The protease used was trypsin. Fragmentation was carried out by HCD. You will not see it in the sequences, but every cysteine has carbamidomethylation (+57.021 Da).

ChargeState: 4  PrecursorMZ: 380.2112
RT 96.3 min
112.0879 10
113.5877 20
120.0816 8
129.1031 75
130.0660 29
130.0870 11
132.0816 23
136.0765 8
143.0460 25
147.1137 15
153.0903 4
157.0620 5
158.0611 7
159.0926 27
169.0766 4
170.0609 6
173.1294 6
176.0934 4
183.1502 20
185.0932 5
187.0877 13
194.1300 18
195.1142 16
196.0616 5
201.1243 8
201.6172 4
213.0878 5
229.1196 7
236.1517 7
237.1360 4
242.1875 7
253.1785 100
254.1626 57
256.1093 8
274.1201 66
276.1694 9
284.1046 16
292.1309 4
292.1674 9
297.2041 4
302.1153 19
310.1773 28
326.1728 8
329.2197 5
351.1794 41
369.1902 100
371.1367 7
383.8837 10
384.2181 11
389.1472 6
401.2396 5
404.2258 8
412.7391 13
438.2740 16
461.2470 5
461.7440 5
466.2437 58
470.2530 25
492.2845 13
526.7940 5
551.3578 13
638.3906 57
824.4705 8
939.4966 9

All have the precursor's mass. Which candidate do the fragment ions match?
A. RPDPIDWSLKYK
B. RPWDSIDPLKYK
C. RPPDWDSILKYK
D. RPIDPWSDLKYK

A
Matched b and y ions stand at 14 for A, 5 for B, 7 for C and 7 for D.

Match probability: 99%
Peak assignments: 112.0879 -> R-NH3 immonium, 129.1031 -> y1-H2O, 130.0870 -> y1-NH3, 136.0765 -> Y immonium, 147.1137 -> y1, 159.0926 -> W immonium, 173.1294 -> internal-SL-CO, 176.0934 -> b3-H2O²⁺, 185.0932 -> internal-PD-CO, 201.1243 -> internal-SL, 213.0878 -> internal-PD, 229.1196 -> internal-ID, 236.1517 -> b2-H2O, 237.1360 -> b2-NH3, 242.1875 -> internal-LK, 254.1626 -> b2, 256.1093 -> internal-WS-H2O, 274.1201 -> internal-WS, 292.1674 -> y2-H2O, 302.1153 -> internal-DW, 310.1773 -> y2, 326.1728 -> internal-DPI, 329.2197 -> internal-SLK, 351.1794 -> b3-H2O, 369.1902 -> b3, 371.1367 -> internal-DWS-H2O, 383.8837 -> y9³⁺, 384.2181 -> y9³⁺ 13C, 389.1472 -> internal-DWS, 404.2258 -> y6-NH3²⁺, 412.7391 -> y6²⁺, 438.2740 -> y3, 461.2470 -> y7-H2O²⁺, 461.7440 -> y7-NH3²⁺, 466.2437 -> b4, 470.2530 -> y7²⁺, 492.2845 -> internal-SLKY, 526.7940 -> y8²⁺, 551.3578 -> y4, 638.3906 -> y5, 824.4705 -> y6, 939.4966 -> y7